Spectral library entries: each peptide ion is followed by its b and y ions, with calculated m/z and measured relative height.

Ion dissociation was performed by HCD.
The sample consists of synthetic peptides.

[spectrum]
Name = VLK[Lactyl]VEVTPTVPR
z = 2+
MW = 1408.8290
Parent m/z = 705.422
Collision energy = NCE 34
mz | Relative intensity % | ion
----- | ----- | -----
175.119 | 100.0 | y1
213.160 | 19.3 | b2
272.172 | 28.7 | y2
371.240 | 11.5 | y3
413.276 | 50.5 | b3
569.341 | 26.3 | y5
670.388 | 25.4 | y6
769.457 | 12.1 | y7
898.499 | 91.3 | y8
997.568 | 88.8 | y9
1197.684 | 16.6 | y10

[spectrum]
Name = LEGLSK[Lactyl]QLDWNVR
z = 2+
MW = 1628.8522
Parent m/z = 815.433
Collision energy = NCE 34
mz | Relative intensity % | ion
----- | ----- | -----
175.119 | 58.8 | y1
243.134 | 49.9 | b2
274.187 | 12.3 | y2
300.155 | 84.0 | b3
388.230 | 13.3 | y3
500.271 | 8.5 | b5
574.310 | 67.3 | y4
689.337 | 36.3 | y5
802.421 | 57.5 | y6
930.479 | 70.1 | y7
1130.595 | 35.4 | y8
1217.627 | 100.0 | y9
1387.733 | 38.3 | y11

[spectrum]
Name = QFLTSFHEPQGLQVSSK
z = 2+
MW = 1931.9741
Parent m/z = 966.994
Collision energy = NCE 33
mz | Relative intensity % | ion
----- | ----- | -----
147.113 | 26.7 | y1
234.145 | 18.7 | y2
276.134 | 24.4 | b2
389.218 | 100.0 | b3
608.293 | 5.5 | b10^2
861.425 | 49.9 | b7
990.468 | 29.5 | b8
1087.521 | 8.2 | b9
1215.579 | 10.4 | b10
1612.812 | 6.1 | b14

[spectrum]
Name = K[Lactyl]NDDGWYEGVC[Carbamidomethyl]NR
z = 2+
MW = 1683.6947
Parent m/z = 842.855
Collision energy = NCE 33
mz | Relative intensity % | ion
----- | ----- | -----
175.119 | 100.0 | y1
289.162 | 38.3 | y2
315.166 | 85.0 | b2
430.193 | 46.3 | b3
545.220 | 30.5 | b4
1140.489 | 78.4 | y9

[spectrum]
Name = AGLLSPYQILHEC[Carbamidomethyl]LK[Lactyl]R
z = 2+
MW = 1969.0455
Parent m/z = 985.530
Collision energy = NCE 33
mz | Relative intensity % | ion
----- | ----- | -----
175.119 | 69.4 | y1
242.150 | 100.0 | b3
355.234 | 14.1 | b4
442.266 | 17.3 | b5
702.382 | 15.0 | b7

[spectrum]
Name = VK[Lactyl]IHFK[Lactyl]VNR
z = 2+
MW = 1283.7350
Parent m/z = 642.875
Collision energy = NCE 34
mz | Relative intensity % | ion
----- | ----- | -----
175.119 | 92.7 | y1
300.192 | 70.8 | b2
388.230 | 9.8 | y3
413.276 | 16.5 | b3
436.741 | 51.0 | y6^2
493.283 | 24.7 | y7^2
550.335 | 8.3 | b4
588.346 | 21.0 | y4
593.341 | 18.8 | y8^2
697.403 | 12.7 | b5
735.415 | 56.0 | y5
872.474 | 100.0 | y6
985.558 | 73.9 | y7

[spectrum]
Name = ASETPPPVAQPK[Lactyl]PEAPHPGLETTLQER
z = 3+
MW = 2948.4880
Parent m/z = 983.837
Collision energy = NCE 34
mz | Relative intensity % | ion
----- | ----- | -----
159.076 | 10.3 | b2
175.119 | 15.7 | y1
288.119 | 7.1 | b3
304.162 | 2.0 | y2
389.167 | 12.8 | b4
432.220 | 3.9 | y3
486.219 | 5.6 | b5
545.304 | 5.0 | y4
572.304 | 18.6 | y10^2
583.272 | 3.5 | b6
640.833 | 5.2 | y11^2
689.360 | 5.5 | y12^2
724.878 | 7.9 | y13^2
747.400 | 9.3 | y6
837.926 | 33.2 | y15^2
850.430 | 3.4 | b9
876.442 | 7.5 | y7
937.984 | 6.4 | y16^2
978.489 | 3.2 | b10
986.510 | 57.6 | y17^2
989.526 | 5.7 | y8
1046.548 | 10.2 | y9
1086.058 | 10.0 | y19^2
1135.592 | 2.6 | y20^2
1143.600 | 100.0 | y10
1184.119 | 28.0 | y21^2
1232.645 | 43.9 | y22^2
1280.659 | 5.9 | y11
1281.172 | 32.6 | y23^2
1377.712 | 31.3 | y12
1448.749 | 7.5 | y13
1674.845 | 27.7 | y15
1972.013 | 14.1 | y17

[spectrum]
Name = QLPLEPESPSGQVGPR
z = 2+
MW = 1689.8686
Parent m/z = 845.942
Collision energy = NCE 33
mz | Relative intensity % | ion
----- | ----- | -----
175.119 | 10.7 | y1
242.150 | 5.6 | b2
329.193 | 2.5 | y3
339.203 | 3.6 | b3
399.217 | 2.2 | y8^2
428.262 | 1.8 | y4
555.781 | 8.2 | y11^2
581.329 | 2.6 | b5
725.370 | 7.3 | y14^2
797.426 | 19.4 | y8
884.458 | 14.4 | y9
1013.501 | 2.9 | y10
1110.554 | 100.0 | y11
1239.596 | 12.3 | y12
1352.680 | 5.4 | y13
1449.733 | 21.0 | y14